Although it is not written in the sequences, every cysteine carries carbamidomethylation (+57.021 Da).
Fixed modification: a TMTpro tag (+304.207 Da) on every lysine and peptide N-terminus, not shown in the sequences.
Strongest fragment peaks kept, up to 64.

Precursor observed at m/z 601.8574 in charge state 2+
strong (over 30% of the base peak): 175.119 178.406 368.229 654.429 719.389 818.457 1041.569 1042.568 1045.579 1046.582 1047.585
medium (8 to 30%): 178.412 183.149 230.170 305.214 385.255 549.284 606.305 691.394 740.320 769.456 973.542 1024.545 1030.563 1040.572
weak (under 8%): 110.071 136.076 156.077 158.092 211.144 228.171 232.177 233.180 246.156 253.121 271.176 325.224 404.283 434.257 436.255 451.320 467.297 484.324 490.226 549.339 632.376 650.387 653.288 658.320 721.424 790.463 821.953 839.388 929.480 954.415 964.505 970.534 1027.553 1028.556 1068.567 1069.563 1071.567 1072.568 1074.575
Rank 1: EDGIVPLR (very high, 99%)
Theoretical neutral mass: 1201.6991 Da; Precursor error: +0.9 ppm; Cleavages seen: 6 of 7; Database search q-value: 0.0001
Peak annotations: 158.092: y1-NH3 | 175.119: y1 | 271.176: y2-NH3 | 305.214: intact tag | 368.229: y3-NH3 | 385.255: y3 | 434.257: b1 | 467.297: y4-NH3 | 484.324: y4 | 549.284: b2 | 606.305: b3 | 654.429: y6 | 691.394: a4 | 719.389: b4 | 769.456: y7 | 790.463: a5 | 818.457: b5

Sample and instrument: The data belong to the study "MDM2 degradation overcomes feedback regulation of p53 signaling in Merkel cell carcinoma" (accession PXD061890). Biological source: Homo sapiens. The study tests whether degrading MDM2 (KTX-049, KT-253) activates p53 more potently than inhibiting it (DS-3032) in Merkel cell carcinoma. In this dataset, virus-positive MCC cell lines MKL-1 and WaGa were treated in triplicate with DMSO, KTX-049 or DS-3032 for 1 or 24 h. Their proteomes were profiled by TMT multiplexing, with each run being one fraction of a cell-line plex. Cleavage enzyme: trypsin. For these measurements the instrument was Orbitrap Fusion Lumos and fragmentation was done by HCD.